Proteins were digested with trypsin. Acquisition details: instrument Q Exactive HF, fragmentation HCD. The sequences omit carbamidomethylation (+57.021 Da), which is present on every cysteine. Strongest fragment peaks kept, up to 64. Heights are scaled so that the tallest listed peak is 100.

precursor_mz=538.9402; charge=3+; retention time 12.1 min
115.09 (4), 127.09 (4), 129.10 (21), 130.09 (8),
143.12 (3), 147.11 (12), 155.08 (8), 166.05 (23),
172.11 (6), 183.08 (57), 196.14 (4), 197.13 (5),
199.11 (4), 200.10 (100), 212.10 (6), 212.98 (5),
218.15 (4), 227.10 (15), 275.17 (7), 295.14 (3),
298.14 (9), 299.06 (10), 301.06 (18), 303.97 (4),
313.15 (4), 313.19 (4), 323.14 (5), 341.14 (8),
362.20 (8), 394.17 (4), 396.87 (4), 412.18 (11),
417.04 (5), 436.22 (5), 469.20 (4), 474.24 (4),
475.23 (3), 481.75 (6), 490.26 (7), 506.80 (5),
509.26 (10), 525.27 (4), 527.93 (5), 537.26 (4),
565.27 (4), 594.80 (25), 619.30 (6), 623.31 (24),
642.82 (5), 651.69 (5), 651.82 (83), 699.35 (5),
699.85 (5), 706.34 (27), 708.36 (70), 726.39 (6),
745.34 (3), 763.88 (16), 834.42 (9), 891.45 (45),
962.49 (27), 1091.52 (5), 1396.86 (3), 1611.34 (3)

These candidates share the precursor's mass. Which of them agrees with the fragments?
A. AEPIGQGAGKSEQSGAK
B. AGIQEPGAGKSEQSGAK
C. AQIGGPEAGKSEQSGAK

Choice C, AQIGGPEAGKSEQSGAK. Counting the matched b and y ions gives 13 for A, 13 for B and 18 for C.

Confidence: confident
Peak annotations:
127.09 → internal-GP-CO
129.10 → y1-H2O
130.09 → y1-NH3
147.11 → y1
155.08 → internal-GP
172.11 → a2
183.08 → b2-NH3
199.11 → internal-PE-CO
200.10 → b2
212.10 → internal-GGP
218.15 → y2
227.10 → internal-PE
275.17 → y3
298.14 → internal-PEA
313.19 → b3
341.14 → internal-GGPE
362.20 → y4
481.75 → y10^2
490.26 → y5
537.26 → y11-H2O^2
594.80 → y12^2
619.30 → y6
623.31 → y13^2
642.82 → y14-H2O^2
651.82 → y14^2
699.85 → y15-NH3^2
706.34 → y7
708.36 → y15^2
763.88 → y16-NH3^2
834.42 → y8
891.45 → y9
962.49 → y10
1091.52 → y11